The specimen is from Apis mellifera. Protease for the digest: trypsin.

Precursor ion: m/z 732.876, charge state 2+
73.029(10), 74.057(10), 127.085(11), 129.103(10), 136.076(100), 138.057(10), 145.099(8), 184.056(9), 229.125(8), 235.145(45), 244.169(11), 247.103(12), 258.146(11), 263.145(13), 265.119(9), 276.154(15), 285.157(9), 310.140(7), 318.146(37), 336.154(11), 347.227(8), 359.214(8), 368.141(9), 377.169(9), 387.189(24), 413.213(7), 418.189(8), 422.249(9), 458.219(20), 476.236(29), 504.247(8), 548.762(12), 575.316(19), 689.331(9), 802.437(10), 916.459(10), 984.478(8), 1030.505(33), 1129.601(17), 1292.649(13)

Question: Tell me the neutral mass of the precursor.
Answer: 1463.737 Da = 2 × (m/z − 1.00728).

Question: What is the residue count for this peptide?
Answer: Peptide length = 13 residues.

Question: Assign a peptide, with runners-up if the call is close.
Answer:
1. ATYVNNLNVAEEK	probable, 90%

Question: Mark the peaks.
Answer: 74.057 = imm. T | 129.103 = y1-H2O | 136.076 = imm. Y | 145.099 = a2 | 247.103 = internal TY-H2O | 258.146 = y2-H2O | 265.119 = internal TY | 276.154 = y2 | 285.157 = internal NVA | 318.146 = b3-H2O | 336.154 = b3 | 387.189 = y3-H2O | 458.219 = y4-H2O | 476.236 = y4 | 575.316 = y5 | 689.331 = y6 | 802.437 = y7 | 916.459 = y8 | 1030.505 = y9 | 1129.601 = y10 | 1292.649 = y11

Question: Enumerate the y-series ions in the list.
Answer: y2, y4, y5, y6, y7, y8, y9, y10 and y11.

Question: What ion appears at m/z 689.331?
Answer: m/z 689.331 is assigned as y6, that is, the last 6 residues (NVAEEK), charge 1+.

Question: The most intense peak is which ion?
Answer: Ion: imm. Y. m/z: 136.076. Corresponds to the immonium ion of tyrosine.

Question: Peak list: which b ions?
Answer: b3.